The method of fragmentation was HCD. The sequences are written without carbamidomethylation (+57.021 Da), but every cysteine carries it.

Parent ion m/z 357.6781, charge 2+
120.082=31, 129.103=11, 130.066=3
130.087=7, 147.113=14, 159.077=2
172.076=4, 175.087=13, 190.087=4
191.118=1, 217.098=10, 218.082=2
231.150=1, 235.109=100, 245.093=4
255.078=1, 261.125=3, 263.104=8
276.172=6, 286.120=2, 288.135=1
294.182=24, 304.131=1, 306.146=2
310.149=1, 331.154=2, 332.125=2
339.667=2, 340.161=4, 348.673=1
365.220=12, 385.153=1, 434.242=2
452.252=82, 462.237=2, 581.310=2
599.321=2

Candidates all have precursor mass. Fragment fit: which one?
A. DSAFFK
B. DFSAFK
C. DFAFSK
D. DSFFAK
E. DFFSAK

B, which is DFSAFK. b and y ion matches: 3 for A, 6 for B, 4 for C, 3 for D and 4 for E.

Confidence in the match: almost certain
Explained peaks: 120.082 [F immonium], 129.103 [y1-H2O+], 130.087 [y1-NH3+], 147.113 [y1+], 159.077 [internal SA], 235.109 [a2+], 245.093 [b2-H2O+], 263.104 [b2+], 276.172 [y2-H2O+], 288.135 [internal FSA-H2O], 294.182 [y2+], 306.146 [internal FSA], 332.125 [b3-H2O+], 348.673 [parent-H2O++], 365.220 [y3+], 434.242 [y4-H2O+], 452.252 [y4+], 581.310 [y5-H2O+], 599.321 [y5+]